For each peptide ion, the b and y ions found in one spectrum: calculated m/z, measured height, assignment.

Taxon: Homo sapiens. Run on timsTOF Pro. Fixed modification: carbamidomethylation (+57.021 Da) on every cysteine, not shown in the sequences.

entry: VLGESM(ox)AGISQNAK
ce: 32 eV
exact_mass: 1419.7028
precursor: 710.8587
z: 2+
Mz: [332.193, 399.224, 460.251, 486.256, 547.283, 660.367, 704.328, 717.389, 761.350, 788.426, 874.434, 935.461, 961.466, 1022.494, 1089.525, 1151.536, 1208.558]
i: [6392, 9590, 7319, 6909, 9380, 8452, 5566, 4639, 6909, 10000, 9072, 4949, 2991, 5361, 7114, 3298, 8145]
ion: ["y3", "b4", "y4", "b5", "y5", "y6", "b7", "y7", "b8", "y8", "b9", "y9", "b10", "y10", "b11", "y11", "y12"]

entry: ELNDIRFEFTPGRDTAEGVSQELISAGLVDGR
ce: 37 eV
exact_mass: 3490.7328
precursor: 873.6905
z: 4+
Mz: [232.140, 347.167, 444.251, 446.236, 472.204, 559.320, 616.341, 633.312, 687.378, 741.389, 774.410, 887.495, 896.437, 931.955, 996.477, 1000.579, 1017.500, 1024.987, 1074.521, 1118.037, 1129.621, 1182.067, 1246.588, 1265.616, 1303.130, 1467.217, 1523.759]
i: [10000, 7256, 4119, 4431, 3726, 2549, 8115, 4548, 4707, 2393, 7529, 2157, 4824, 2040, 4941, 1372, 2627, 3020, 3530, 2040, 3452, 2274, 4470, 2274, 3765, 7607, 3882]
ion: ["y2", "y3", "y9^2", "y4", "b4", "y5", "y6", "b10^2", "y7", "b6", "y8", "y9", "b15^2", "b16^2", "b17^2", "y10", "b8", "b18^2", "b19^2", "b20^2", "y11", "b21^2", "b22^2", "b10", "b23^2", "b27^2", "b28^2"]

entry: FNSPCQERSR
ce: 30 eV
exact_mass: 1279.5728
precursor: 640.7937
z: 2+
Mz: [262.119, 349.151, 606.234, 863.335, 932.437, 1019.436, 1019.469]
i: [3594, 9062, 10000, 7266, 703, 6094, 7109]
ion: ["b2", "b3", "b5", "b7", "y7", "b8", "y8"]